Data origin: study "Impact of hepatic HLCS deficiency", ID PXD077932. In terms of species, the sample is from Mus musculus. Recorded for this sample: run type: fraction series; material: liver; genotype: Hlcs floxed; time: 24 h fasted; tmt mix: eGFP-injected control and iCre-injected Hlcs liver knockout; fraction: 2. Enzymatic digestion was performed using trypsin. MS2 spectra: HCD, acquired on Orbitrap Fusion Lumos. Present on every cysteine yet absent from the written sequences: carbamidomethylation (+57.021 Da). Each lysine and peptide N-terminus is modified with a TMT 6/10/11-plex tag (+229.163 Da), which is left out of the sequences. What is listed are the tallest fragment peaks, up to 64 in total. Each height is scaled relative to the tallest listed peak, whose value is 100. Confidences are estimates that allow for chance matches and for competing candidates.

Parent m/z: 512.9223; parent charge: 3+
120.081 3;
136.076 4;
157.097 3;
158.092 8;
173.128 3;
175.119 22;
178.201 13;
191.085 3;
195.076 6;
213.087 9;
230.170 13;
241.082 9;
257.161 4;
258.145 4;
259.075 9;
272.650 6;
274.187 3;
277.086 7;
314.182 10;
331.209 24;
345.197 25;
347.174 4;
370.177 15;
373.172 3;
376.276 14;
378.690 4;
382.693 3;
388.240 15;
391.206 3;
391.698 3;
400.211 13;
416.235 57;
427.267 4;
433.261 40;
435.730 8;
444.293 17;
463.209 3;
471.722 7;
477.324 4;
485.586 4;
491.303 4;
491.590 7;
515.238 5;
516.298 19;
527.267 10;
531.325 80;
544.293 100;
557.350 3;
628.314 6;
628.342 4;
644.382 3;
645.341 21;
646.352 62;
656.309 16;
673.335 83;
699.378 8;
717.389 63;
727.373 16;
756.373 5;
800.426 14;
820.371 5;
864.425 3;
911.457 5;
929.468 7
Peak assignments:
544.293  b3
673.335  b4
531.325  y5
717.389  y7
646.352  y6
416.235  b2
345.197  b1
331.209  y3
175.119  y1
645.341  a4
516.298  a3
444.293  y4
656.309  b4-NH3
388.240  a2
800.426  y8-CH4SO
230.170  whole tag
314.182  y3-NH3
527.267  b3-NH3
259.075  int EM(+15.99)-H2O
699.378  y7-H2O
158.092  y1-NH3
277.086  int EM(+15.99)
491.590  precursor-CH4SO+++
929.468  y9-CH4SO
756.373  b5-CH4SO
820.371  b5
628.342  y6-H2O
257.161  y2-NH3
427.267  y4-NH3
258.145  int SLG
864.425  y8
373.172  int DSLG
157.097  int GV
274.187  y2
Top hit: DAQEM(+15.99)ADSLGVR
Probability correct: 0.99
Mods: oxidation on M5
Cleavages seen: 11 of 11
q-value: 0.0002
Taxon: Mus musculus